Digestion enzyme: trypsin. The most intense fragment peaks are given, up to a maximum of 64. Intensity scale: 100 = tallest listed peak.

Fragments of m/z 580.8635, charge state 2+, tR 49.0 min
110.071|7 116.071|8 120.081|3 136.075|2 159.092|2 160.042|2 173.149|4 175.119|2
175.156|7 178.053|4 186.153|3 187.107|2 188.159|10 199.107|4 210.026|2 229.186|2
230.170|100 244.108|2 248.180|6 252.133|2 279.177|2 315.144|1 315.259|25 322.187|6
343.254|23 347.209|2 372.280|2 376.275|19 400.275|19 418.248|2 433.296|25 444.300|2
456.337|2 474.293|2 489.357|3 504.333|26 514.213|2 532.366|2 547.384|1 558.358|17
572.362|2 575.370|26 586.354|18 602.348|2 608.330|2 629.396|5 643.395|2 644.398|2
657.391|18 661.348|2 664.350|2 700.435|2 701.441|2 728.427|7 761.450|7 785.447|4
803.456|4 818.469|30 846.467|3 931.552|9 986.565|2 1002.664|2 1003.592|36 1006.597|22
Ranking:
* [TMT6plex]-LGWAAGK[TMT6plex] (prob. 99%)
Mods: a TMT 6/10/11-plex tag on the N-terminus and a TMT 6/10/11-plex tag on K7
Calculated monoisotopic mass: 1159.7119 Da
Bond coverage: 6 of 6
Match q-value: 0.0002
Order not shown by the fragments: none
Identified fragments:
ion	m/z
y1	376.275
y2	433.296
y3	504.333
y4	575.370
y5	761.450
y6	818.469
b1	343.254
b2	400.275
b3	586.354
b4	657.391
b5	728.427
b6	785.447
a1	315.259
a2	372.280
a3	558.358
a4	629.396
a5	700.435
GW internal	244.108
GWA internal	315.144
W immonium	159.092
intact tag	230.170